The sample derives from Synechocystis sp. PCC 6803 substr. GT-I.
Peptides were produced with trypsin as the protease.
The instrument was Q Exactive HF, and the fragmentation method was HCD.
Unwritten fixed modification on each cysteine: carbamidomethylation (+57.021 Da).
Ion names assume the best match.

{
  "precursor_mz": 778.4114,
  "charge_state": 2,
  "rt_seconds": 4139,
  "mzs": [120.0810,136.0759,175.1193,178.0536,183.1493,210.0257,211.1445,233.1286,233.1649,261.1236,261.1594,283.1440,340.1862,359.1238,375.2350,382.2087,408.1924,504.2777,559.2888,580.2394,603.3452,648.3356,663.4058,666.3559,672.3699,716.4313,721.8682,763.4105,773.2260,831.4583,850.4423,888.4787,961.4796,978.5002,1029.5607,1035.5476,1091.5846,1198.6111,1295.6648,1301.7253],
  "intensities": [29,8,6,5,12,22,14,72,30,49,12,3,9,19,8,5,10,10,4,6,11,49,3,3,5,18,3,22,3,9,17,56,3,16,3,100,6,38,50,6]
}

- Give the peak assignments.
  - immonium F, 120.0810
- immonium Y, 136.0759
- y1, 175.1193
- PY-CO internal, 233.1286
- a2, 233.1649
- PY internal, 261.1236
- b2, 261.1594
- y3, 375.2350
- FPY internal, 408.1924
- y4, 504.2777
- PYFGD internal, 580.2394
- y5, 603.3452
- y11^2, 648.3356
- y6, 716.4313
- y12^2, 721.8682
- y7, 831.4583
- y8, 888.4787
- y9, 1035.5476
- y10, 1198.6111
- y11, 1295.6648

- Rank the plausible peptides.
  LFPYFGDLVESLR (99%)
Likely co-fragmented peptide: IGGFTTLPLEPLLQSPASLGYR [z=3] - y6 666.3559, y7 763.4105, y8 850.4423, y9 978.5002, b10 1029.5607, y10 1091.5846, y12 1301.7253